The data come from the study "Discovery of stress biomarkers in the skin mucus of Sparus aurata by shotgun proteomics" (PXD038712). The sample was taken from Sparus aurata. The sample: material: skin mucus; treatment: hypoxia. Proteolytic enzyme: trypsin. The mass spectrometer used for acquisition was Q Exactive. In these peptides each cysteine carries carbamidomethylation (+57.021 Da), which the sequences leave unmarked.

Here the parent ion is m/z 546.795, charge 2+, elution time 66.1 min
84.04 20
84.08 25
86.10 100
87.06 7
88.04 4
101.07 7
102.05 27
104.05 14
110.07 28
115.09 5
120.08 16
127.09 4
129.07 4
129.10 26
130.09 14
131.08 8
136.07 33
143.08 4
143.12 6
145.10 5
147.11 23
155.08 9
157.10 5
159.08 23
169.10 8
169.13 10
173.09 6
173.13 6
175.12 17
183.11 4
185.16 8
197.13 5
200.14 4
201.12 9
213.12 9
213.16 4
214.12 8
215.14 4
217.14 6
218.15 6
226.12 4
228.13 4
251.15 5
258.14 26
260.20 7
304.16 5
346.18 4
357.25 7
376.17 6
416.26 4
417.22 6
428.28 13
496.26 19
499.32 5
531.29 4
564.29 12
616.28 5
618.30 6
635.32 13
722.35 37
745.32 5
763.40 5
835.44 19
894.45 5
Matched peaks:
- 86.10: L/I immonium
- 87.06: N immonium
- 120.08: F immonium
- 131.08: a2
- 159.08: b2
- 175.12: y1
- 258.14: b3
- 346.18: y3
- 417.22: y4
- 564.29: y5
- 618.30: y6-NH3
- 635.32: y6
- 722.35: y7
- 835.44: y8
Peptide call: SAVLSAFANGR, 0.99
Modifications: none; Calculated monoisotopic mass: 1091.5724 Da; Source protein: Actin-like protein 6A (ACTL6A, A0A671YZZ8); Residues: 155-165; Organism: Sparus aurata; Order not shown by the fragments: S1-A2, N9-G10